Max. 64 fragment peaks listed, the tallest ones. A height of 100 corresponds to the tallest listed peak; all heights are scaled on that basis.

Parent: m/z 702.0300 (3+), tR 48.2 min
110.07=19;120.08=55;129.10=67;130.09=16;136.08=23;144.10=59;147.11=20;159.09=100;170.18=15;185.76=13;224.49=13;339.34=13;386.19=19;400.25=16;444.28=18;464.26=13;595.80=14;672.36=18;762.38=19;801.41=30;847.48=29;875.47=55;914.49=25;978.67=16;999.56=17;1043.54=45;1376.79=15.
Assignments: 147.11 is y1 +K, 444.28 is y4 +PTV, 672.36 is y6 +NN, 801.41 is y7 +E, 914.49 is y8 +I, 1043.54 is y9 +E, 762.38 is b7, 875.47 is b8 +L, 595.80 is b10++ +WE, 129.10 is y1-H2O, 130.09 is y1-NH3, 847.48 is a8, 120.08 is imm. F, 159.09 is imm. W
Possible identities:
1. RKGFSEGLWEIENNPTVK - fairly confident, 90%
Modified residues: none
Molecular formula: C94H146N26O29
Monoisotopic mass: 2103.0749 Da
Error: -3.2 ppm
Explained intensity: 67%
From protein: Hepatoma-derived growth factor (HDGF, P51858)
Residues: 79-96
Taxon: Homo sapiens
Residues the ladder does not order: R1-G7, P15-V17

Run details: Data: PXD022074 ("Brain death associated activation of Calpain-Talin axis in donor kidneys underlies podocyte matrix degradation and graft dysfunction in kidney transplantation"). Species: Homo sapiens. Conditions of this sample: run type: fraction series; material: kidney cortex biopsy, pooled; fraction: gel slice 16. enzyme=trypsin. Tandem mass spectra were obtained on Q Exactive HF.